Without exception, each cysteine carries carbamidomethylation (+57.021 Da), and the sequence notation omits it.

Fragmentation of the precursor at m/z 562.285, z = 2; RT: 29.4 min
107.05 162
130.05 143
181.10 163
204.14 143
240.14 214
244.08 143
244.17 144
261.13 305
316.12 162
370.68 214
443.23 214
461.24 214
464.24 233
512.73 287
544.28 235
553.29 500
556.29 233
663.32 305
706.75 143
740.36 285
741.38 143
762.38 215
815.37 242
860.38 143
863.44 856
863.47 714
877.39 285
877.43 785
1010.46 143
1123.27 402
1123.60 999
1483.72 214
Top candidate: LM[Oxidation]TVAQETSK
Reliability: 90%
Elemental formula: C46H82N12O18S
Calculated monoisotopic mass: 1122.5591 Da
Matched intensity: 31%
Cleavages seen: 5 of 9
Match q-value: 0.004
Protein match: Charged multivesicular body protein 2b (D915_005384, A0A4E0S0J0)
Protein's organism: Fasciola hepatica
Measured neutral mass: 1122.555 Da
Order taken from the database: A5-Q6, E7-K10
Peak assignments:
ion	m/z
b2	261.13
b4-18	443.23
b4	461.24
y4	464.24
precursor-18^2+	553.29
y6	663.32
y7	762.38
y8	863.44
y9	1010.46

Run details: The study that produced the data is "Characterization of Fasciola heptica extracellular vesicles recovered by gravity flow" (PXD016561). The sample was sourced from Fasciola hepatica. The study characterises the protein cargo of extracellular vesicles released in vitro by adult Fasciola hepatica and isolated by a gravity flow dialysis method, comparing it with vesicles from differential centrifugation, and tests their immunomodulatory effects on murine dendritic cells. The deposited data are a shotgun proteomics identification of the gravity-flow vesicles. Recorded for this sample: material: extracellular vesicles from excretory-secretory products; time: adult stage, 5 h culture; extract: gravity flow dialysis isolation. Digestion: trypsin.